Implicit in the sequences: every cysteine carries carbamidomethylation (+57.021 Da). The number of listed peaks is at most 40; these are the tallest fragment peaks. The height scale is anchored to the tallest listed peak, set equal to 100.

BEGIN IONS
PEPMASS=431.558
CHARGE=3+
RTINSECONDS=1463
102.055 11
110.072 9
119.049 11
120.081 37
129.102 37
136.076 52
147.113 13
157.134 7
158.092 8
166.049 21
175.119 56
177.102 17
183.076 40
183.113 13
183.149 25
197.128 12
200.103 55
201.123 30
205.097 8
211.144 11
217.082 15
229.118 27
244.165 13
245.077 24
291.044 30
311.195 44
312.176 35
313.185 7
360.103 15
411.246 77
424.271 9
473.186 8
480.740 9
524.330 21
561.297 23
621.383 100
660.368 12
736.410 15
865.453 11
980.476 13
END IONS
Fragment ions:
y1 175.119
y2 312.176
y3 411.246
y4 524.330
y5 621.383
y5(2+) 311.195
y6 736.410
y7 865.453
y8 980.476
b2 200.103
b3 313.185
y1-17 158.092
b2-17 183.076
internal-PI-28 183.149
internal-LD-28 201.123
internal-PI 211.144
internal-DE-28 217.082
internal-LD 229.118
internal-DE 245.077
internal-DED 360.103
internal-LDED 473.186
imm E 102.055
imm H 110.072
Ranked matches: {"AQLDEDPIVHR": "almost certain"}
Molecular formula: C55H89N17O19; Calculated mass: 1291.6521 Da; Matched intensity: 67%; Backbone bonds with an ion: 9 of 10; Observed mass: 1291.652 Da; Residues whose order the peaks leave open: A1-Q2

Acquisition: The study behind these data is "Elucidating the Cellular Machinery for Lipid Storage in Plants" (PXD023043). Sample organism: Nicotiana benthamiana. Sample details: material: leaf GFP affinity capture eluate; extract: GFP-Trap pull-down, in-gel trypsin digest. Digestion of the proteins employed trypsin. The spectra were recorded on Q Exactive.